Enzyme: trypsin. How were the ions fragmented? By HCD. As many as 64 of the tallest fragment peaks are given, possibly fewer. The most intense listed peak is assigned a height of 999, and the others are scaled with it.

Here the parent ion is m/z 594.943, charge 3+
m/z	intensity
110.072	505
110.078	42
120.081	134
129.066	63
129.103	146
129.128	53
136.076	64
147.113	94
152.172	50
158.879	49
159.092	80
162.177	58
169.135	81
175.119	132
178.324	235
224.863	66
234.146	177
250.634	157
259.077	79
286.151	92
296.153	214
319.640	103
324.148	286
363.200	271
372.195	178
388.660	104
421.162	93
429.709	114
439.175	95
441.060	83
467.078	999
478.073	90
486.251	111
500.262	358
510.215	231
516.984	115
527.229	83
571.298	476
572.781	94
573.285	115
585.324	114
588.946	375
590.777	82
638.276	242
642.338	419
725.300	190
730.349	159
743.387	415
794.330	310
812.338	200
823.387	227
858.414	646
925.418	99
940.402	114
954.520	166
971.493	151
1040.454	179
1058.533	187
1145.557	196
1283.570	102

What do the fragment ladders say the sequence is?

Precursor at m/z 594.943 and 3+, hence neutral mass 1781.807 Da.

Reading the y ions from the C-terminus, with water plus a proton (19.018) as the start:
y1 175.119: +156.101 = R
y3 363.200: +188.081 = tentatively G + M, or S + T, order unknown
y4 500.262: +137.062 = H
y5 571.298: +71.036 = A
y6 642.338: +71.040 = A
y7 743.387: +101.049 = T
y8 858.414: +115.027 = D
y9 971.493: +113.079 = L/I
y10 1058.533: +87.040 = S
y11 1145.557: +87.024 = S
From the last y ion to the intact peptide (MH+): 637.26 = a stretch that the mass alone does not identify

b ions read from the N-terminal end; the starting point is a proton (1.007):
b2 324.148: +323.141 = tentatively H + W, order unknown
b3 439.175: +115.027 = D
b4 510.215: +71.040 = A
b5 638.276: +128.061 = Q
b6 725.300: +87.024 = S
b7 812.338: +87.038 = S
b8 925.418: +113.080 = L/I
b9 1040.454: +115.036 = D
b? 1283.570: +243.116 = tentatively D + K, or G + W, or R + S, order unknown

Together the steps give {323.141}DAQSSLDTAAH{188.081}R, with each open stretch written as its mass. L is written for L/I.

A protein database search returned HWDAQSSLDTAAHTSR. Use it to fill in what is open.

- HW: calculated 323.138, observed 323.141
- TS: calculated 188.080, observed 188.081
Whole peptide: calculated 1781.808 Da, measured 1781.807.

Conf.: very high
Assigned peaks:
- Imm-H, 110.072
- Imm-W, 159.092
- y1, 175.119
- y4^2+, 250.634
- y5^2+, 286.151
- a2, 296.153
- b5^2+, 319.640
- b2, 324.148
- y3, 363.200
- y7^2+, 372.195
- b3-H2O, 421.162
- y8^2+, 429.709
- b3, 439.175
- y9^2+, 486.251
- y4, 500.262
- b4, 510.215
- y5, 571.298
- y11^2+, 573.285
- p-H2O^3+, 588.946
- b5, 638.276
- y6, 642.338
- b6, 725.300
- y14^2+, 730.349
- y7, 743.387
- b7-H2O, 794.330
- b7, 812.338
- y15^2+, 823.387
- y8, 858.414
- b8, 925.418
- y9, 971.493
- b9, 1040.454
- y10, 1058.533
- y11, 1145.557
- b12, 1283.570